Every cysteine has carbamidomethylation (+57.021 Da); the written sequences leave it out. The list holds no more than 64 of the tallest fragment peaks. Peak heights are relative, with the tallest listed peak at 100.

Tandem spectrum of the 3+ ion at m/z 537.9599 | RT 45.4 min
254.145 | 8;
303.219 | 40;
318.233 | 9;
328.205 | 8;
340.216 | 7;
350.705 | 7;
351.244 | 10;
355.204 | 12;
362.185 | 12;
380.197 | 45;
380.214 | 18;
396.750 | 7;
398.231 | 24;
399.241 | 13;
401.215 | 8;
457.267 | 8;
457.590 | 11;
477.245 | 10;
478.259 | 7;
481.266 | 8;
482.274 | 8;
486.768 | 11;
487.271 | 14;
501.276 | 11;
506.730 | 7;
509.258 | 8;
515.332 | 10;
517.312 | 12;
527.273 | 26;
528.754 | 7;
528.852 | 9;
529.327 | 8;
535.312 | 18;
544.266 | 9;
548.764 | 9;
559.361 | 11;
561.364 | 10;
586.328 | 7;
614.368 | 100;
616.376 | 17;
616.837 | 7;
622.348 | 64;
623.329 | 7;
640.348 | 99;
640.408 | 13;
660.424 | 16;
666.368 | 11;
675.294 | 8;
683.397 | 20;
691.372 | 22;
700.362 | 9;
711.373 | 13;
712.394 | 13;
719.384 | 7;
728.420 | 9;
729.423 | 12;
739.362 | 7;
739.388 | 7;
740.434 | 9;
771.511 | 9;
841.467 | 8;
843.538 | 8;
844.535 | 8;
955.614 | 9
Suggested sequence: EIHFLPFNPVDKR
How sure: almost certain
Modified residues: none; Elemental formula: C76H114N20O19; Precursor mass error: +0.6 ppm; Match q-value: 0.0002; Measured neutral mass: 1610.858 Da
Ion assignments: 614.368 [y5] | 640.348 [b5] | 622.348 [b5-H2O] | 380.197 [b3] | 303.219 [y2] | 527.273 [b4] | 487.271 [y8^2 13C] | 711.373 [y6-NH3] | 517.312 [y4] | 362.185 [b3-H2O] | 486.768 [y8^2] | 728.420 [y6] | 401.215 [y3-NH3] | 509.258 [b4-H2O] | 478.259 [y8-NH3^2] | 616.837 [y10^2] | 719.384 [b12^2]

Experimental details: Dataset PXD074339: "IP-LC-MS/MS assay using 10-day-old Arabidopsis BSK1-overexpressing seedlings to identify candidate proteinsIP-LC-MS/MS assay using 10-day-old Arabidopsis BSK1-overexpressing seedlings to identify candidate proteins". The sample was sourced from Arabidopsis thaliana. The sample: material: seedlings; time: 10 days; extract: anti-GFP immunoprecipitation. Peptides were generated by digestion with trypsin. MS instrument: timsTOF Pro | fragmentation: CID.